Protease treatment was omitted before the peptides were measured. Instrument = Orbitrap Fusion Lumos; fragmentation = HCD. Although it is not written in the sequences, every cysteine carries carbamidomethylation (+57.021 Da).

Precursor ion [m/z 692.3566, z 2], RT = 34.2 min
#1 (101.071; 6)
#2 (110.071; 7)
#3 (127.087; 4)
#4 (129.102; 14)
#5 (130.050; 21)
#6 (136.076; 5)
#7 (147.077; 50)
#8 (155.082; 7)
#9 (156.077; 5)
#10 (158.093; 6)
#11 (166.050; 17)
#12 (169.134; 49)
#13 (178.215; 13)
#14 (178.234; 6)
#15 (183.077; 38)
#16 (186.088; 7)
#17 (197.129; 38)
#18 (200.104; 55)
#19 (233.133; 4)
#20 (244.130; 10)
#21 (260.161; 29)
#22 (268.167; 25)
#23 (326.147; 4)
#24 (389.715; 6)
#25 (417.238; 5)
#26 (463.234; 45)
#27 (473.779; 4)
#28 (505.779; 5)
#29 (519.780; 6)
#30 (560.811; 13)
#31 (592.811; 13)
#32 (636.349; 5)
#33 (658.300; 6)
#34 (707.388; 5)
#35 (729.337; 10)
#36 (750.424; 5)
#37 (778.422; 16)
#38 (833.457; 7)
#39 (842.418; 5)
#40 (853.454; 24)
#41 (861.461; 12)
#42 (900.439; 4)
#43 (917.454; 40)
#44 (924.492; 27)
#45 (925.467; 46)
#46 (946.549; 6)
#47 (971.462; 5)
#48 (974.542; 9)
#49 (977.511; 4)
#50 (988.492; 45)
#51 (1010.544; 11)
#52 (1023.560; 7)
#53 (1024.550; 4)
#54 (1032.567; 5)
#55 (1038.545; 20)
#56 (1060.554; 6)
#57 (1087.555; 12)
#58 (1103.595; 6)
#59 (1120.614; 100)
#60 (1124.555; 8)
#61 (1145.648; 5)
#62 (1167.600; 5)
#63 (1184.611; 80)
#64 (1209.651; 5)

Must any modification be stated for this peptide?
Yes, specifically oxidation on M11.

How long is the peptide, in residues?
Peptide length = 13 residues.

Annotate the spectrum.
y1 = 147.077, y2 = 260.161, y8 = 917.454, y9 = 988.492, y10 = 1087.555, y11 = 1184.611, y11^2 = 592.811, b2 = 200.104, b10 = 977.511, b11 = 1124.555, y1-NH3 = 130.050, y8-CH4SO = 853.454, y9-CH4SO = 924.492, y9-NH3 = 971.462, y10-CH4SO = 1023.560, y11-CH4SO = 1120.614, y11-CH4SO^2 = 560.811, b2-NH3 = 183.077, b11-CH4SO = 1060.554, int. PVA = 268.167, int. PVAPRD = 636.349, int. PRDAAM(ox) = 658.300, immonium Q = 101.071

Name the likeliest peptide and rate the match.
AQPVAPRDAAM(ox)LQ
How sure: firm

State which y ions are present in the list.
y1, y2, y8, y9, y10 and y11.

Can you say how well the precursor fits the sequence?
Error in ppm: +0.7 (calculated m/z 692.3561).

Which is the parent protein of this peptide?
SMP domain-containing protein (A0A8I6Y204, Hordeum vulgare), residues 35 to 47.